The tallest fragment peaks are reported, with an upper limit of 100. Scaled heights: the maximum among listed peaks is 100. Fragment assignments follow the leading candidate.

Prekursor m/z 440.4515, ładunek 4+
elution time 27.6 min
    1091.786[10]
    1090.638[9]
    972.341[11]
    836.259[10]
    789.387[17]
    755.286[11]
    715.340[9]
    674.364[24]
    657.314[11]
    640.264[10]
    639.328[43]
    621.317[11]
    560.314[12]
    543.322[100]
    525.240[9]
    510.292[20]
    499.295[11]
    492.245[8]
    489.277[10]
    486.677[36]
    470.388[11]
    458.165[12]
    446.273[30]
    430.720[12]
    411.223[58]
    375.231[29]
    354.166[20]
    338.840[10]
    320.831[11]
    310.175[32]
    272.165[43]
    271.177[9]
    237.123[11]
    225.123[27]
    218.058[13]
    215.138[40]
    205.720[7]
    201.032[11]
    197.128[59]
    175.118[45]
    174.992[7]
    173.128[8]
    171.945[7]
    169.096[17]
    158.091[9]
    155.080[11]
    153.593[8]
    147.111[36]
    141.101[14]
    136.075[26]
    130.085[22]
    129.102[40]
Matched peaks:
  175.118 y1
  375.231 y3
  446.273 y4
  543.322 y5
  272.165 y5(2+)
  674.364 y6
  789.387 y7
  492.245 y9(2+)
  657.314 y12(2+)
  158.091 y1-NH3
  271.177 y2-NH3
Possible peptides:
1) IGC(cam)DDSKGHDMPASLR (very strong, 99%)
Mods: carbamidomethylation on C3
Molecular formula: C70H115N23O26S2
Theoretical neutral mass: 1757.7825 Da
Mass error: -3.2 ppm
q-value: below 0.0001
Species: Nitrospira moscoviensis
Precursor neutral mass: 1757.777 Da
Order not shown by the fragments: I1-D4, D5-K7, G8-H9, S14-L15

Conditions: Species: Nitrospira moscoviensis. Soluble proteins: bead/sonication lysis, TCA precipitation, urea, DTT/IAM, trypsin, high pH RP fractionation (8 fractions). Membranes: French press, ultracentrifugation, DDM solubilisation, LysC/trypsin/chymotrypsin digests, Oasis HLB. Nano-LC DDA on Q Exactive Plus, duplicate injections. Sample conditions: run type: fraction series; strain: M-1; genome: NZ_CP011801.1; material: cells; medium: NOB mineral salts medium with nitrite; setting: membrane bioreactor, steady state; extract: soluble protein fraction, high pH reversed-phase fractionated; fraction: high pH fraction 8. For digestion, trypsin was used.